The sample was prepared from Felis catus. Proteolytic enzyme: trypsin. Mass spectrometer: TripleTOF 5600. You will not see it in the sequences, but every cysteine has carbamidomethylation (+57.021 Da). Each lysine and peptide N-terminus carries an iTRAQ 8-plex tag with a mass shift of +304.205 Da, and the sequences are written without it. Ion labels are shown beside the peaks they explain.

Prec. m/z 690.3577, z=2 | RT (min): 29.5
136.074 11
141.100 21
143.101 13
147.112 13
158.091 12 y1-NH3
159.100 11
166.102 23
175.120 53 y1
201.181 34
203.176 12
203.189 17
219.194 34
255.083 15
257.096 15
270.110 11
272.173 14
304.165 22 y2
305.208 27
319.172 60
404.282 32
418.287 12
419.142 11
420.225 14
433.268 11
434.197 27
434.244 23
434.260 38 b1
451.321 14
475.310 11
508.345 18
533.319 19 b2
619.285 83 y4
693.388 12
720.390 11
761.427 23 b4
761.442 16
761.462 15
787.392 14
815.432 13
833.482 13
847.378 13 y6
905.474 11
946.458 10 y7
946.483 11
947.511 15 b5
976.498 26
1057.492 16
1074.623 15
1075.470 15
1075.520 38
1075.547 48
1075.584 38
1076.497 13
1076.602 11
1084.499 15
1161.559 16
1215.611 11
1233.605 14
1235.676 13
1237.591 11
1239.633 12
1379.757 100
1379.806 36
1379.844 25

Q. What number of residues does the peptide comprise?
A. The peptide is 8 residues long.

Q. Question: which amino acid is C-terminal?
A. Arginine, written R.

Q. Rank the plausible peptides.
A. EVLDWEER
Probability: 99%

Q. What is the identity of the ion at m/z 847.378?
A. The peak at m/z 847.378 is y6: the last 6 residues (LDWEER), charge 1+.

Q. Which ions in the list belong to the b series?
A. b1, b2, b4 and b5.

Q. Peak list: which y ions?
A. y1, y2, y4, y6 and y7.

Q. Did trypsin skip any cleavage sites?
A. None were missed.